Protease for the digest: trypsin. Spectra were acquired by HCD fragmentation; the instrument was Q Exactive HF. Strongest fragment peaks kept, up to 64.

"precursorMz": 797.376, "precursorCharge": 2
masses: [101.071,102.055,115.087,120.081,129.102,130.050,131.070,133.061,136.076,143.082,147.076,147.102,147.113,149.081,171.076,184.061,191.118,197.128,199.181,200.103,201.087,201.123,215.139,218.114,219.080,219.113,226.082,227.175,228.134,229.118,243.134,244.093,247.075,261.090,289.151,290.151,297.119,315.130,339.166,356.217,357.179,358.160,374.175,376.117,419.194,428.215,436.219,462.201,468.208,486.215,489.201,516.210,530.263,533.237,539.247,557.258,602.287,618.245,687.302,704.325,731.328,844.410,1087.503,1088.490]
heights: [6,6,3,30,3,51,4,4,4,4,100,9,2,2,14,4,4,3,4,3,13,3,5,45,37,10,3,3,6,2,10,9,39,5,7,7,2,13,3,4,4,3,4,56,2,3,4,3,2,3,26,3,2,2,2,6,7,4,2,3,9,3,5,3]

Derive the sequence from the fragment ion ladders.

The precursor has m/z 797.376 and charge 2+, which gives a neutral mass of 1592.737 Da.

From the C-terminus, the y series, with water plus one proton (19.018) as its origin:
y1 147.076: +128.058 = Q
y2 218.114: +71.038 = A
y3 289.151: +71.037 = A
y4 436.219: +147.068 = F
Last y -> MH+ (whole peptide): 1157.53 = a gap, left open

From the N-terminus, the b series, with one proton (1.007) as its origin:
b2 247.075: +246.068 = a gap that may be D + M (this step gives no order)
b3 376.117: +129.042 = E
b4 489.201: +113.084 = L/I
b5 602.287: +113.086 = L/I
b6 731.328: +129.041 = E
b7 844.410: +113.082 = L/I
b9 1087.503: +243.093 = a gap that may be D + Q, or E + N, or G + W (this step gives no order)

Across the two ladders, b 1087.503 to the complement of y 436.219: 71.03 = A

Together the steps give {246.068}ELLEL{243.093}AFAAQ, with each open stretch written as its mass. Mass does not tell L from I, so L stands for either.

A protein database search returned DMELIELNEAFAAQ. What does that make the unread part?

246.068: DM, 246.067 by calculation
243.093: NE, 243.086 by calculation
Peptide mass: 1592.739 Da (calculated).

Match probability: 0.99
Fragment matches:
101.071 → Q immonium
102.055 → E immonium
115.087 → int AA-CO
120.081 → F immonium
130.050 → y1-NH3
143.082 → int AA
147.076 → y1
191.118 → int AF-CO
199.181 → int LI-CO
200.103 → y2-H2O
201.087 → y2-NH3
215.139 → int EL-CO
218.114 → y2
219.080 → a2
219.113 → int AF
226.082 → int NE-H2O
227.175 → int LI
228.134 → int LN
243.134 → int EL
244.093 → int NE
247.075 → b2
261.090 → int ME
289.151 → y3
290.151 → int AFA
297.119 → int NEA-H2O
315.130 → int NEA
339.166 → int ELN-H2O
356.217 → int ELI
357.179 → int ELN
374.175 → int MEL
376.117 → b3
419.194 → y4-NH3
428.215 → int LNEA
436.219 → y4
462.201 → int NEAF
489.201 → b4
602.287 → b5
731.328 → b6
844.410 → b7
1087.503 → b9